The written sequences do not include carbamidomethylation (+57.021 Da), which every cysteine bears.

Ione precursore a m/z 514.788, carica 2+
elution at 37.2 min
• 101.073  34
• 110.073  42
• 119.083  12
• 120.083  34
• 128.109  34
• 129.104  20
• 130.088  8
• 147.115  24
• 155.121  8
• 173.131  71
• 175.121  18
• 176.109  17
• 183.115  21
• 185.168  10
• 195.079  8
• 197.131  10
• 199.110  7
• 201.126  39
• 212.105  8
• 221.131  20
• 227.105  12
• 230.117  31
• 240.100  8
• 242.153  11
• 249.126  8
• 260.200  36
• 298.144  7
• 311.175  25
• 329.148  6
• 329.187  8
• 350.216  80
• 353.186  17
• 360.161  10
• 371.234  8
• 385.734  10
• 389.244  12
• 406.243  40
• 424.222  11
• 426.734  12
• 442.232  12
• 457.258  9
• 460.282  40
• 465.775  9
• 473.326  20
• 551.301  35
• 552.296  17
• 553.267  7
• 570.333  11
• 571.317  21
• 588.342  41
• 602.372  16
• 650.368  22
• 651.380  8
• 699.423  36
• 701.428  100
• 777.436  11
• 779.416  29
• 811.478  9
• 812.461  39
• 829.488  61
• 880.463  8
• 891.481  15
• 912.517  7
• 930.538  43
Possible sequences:
  [-17.0265]-QFAPEAVKR [fairly confident]
Mods: cyclisation to pyroglutamate on the N-terminus | Chemical formula: C47H73N13O13 | Matched intensity: 17% | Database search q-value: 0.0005 | Protein's organism: Carnobacterium divergens | Observed mass: 1027.561 Da | Stretches of unproven order: Q1-F2, A6-K8
Fragment matches:
ion	m/z
y6++	350.22
y6	699.42
F immonium	120.08
Q immonium	101.07
y4	473.33
y1	175.12
y5	602.37
y7++	385.73
Probably mixed in: FTEVGYVGR, 2+, precursor 514.27. Ions: b2 249.13, y5 551.30, y6 650.37, y7 779.42, y8 880.46

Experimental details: Conditions of this sample: material: bacterial cells; medium: meat simulation medium; time: exponential growth phase. Proteins were cut into peptides with trypsin. Acquired on Q Exactive HF-X with HCD.